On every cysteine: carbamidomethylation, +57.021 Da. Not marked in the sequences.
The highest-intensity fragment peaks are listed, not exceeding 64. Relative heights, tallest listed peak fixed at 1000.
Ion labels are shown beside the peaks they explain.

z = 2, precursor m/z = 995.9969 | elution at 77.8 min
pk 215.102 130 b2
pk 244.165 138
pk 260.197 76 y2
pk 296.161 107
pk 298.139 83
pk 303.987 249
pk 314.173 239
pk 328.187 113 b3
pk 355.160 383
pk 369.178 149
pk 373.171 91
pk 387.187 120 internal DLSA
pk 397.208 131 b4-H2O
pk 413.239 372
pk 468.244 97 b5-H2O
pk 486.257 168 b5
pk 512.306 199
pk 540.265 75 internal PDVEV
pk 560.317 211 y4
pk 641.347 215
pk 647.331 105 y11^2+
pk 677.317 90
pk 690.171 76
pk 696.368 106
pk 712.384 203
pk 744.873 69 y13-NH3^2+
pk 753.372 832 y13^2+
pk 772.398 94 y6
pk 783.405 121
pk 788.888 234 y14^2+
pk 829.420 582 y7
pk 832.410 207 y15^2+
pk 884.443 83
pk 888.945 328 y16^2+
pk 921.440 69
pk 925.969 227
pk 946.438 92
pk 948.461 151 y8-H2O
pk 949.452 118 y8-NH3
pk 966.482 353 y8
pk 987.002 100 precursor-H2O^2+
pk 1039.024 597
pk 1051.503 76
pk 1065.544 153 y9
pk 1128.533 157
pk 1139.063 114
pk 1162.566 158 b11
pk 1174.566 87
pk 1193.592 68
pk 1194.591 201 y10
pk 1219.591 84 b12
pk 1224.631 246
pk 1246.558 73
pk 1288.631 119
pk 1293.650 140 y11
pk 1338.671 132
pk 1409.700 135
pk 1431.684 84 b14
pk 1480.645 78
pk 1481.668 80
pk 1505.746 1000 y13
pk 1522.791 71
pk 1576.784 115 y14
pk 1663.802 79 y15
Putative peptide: VDLSAPDVEVHGPDWNLK, probability 99%
Molecular formula: C89H135N23O29 | Protein: AHNAK nucleoprotein (AHNAK, A0A3Q1NE82) | Observed mass: 1989.979 Da

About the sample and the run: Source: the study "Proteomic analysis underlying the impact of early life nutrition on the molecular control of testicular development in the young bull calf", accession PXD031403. The sample derives from Bos taurus. Conditions of this sample: material: testes parenchyma. Digestion of the proteins employed trypsin. Fragment spectra were generated by HCD and measured on Q Exactive.